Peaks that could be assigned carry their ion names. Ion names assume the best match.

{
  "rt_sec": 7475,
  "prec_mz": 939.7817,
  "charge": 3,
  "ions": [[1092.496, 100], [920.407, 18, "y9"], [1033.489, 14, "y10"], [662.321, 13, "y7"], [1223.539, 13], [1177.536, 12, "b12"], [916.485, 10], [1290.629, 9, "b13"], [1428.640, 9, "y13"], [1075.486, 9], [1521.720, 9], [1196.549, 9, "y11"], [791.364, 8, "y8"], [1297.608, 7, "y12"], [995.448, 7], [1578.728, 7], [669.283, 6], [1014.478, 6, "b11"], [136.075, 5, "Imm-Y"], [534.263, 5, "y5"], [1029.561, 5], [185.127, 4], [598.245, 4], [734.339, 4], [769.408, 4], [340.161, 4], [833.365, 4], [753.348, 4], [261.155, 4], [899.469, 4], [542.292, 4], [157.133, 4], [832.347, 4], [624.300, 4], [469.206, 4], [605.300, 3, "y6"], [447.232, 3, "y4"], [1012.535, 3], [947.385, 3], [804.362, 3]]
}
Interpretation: VIASGEVN[Deamidated]GDAYLVMTYLEEGASGSQR
P(correct): 0.85
Modified residues: deamidation on N8
Formula: C120H189N31O45S
Share of listed intensity explained: 35%
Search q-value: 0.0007
Observed mass: 2816.323 Da

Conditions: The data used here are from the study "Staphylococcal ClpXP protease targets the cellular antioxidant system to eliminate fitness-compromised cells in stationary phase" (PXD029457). Species of origin: Staphylococcus aureus. The peptides come from proteins digested with trypsin. Instrument = Orbitrap Fusion Lumos.